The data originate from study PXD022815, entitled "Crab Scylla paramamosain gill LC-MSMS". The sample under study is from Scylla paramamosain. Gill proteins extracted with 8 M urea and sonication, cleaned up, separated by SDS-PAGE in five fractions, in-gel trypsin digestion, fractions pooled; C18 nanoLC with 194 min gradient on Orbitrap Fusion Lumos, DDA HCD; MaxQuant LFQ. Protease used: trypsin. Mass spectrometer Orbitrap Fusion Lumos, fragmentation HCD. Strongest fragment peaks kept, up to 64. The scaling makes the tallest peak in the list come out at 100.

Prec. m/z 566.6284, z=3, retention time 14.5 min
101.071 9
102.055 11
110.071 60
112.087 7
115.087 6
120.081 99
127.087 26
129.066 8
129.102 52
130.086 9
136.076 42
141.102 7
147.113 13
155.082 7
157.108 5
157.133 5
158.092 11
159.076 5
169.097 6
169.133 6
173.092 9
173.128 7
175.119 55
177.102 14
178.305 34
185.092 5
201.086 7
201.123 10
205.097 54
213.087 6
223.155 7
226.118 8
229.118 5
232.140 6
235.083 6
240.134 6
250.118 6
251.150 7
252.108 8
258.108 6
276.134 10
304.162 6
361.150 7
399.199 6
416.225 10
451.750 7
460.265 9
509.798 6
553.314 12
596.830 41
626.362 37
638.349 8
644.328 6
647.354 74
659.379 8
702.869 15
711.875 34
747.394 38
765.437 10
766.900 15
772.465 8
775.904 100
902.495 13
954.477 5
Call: FGAETSSVHRPLPSGR - 0.99
PTMs: none | Chemical formula: C73H116N24O23 | Calculated monoisotopic mass: 1696.8645 Da | Precursor mass error: -0.7 ppm | Bond coverage: 12 of 15 | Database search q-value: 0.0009 | Protein: Peptidase S1 domain-containing protein (O3P69_012142, A0AAW0TBV6) | Residues: 203-218 | Order not fixed by the main ion series: H9-R10, P11-L12, P13-S14
Ions assigned: internal GA-CO at 101.071 | imm. E at 102.055 | imm. H at 110.071 | imm. R-NH3 at 112.087 | imm. F at 120.081 | internal GA at 129.066 | y1-H2O at 157.108 | y1-NH3 at 158.092 | internal AE-CO at 173.092 | y1 at 175.119 | a2 at 177.102 | internal PS at 185.092 | internal AE at 201.086 | b2 at 205.097 | y2 at 232.140 | internal GAE at 258.108 | b3 at 276.134 | y4-NH3 at 399.199 | y4 at 416.225 | y8-NH3++ at 451.750 | y8++ at 460.265 | y9++ at 509.798 | y10++ at 553.314 | y11++ at 596.830 | y6 at 626.362 | y12-H2O++ at 638.349 | y12++ at 647.354 | y13-H2O++ at 702.869 | y13++ at 711.875 | y14++ at 747.394 | y7-NH3 at 765.437 | y15-H2O++ at 766.900 | y15++ at 775.904 | y8-NH3 at 902.495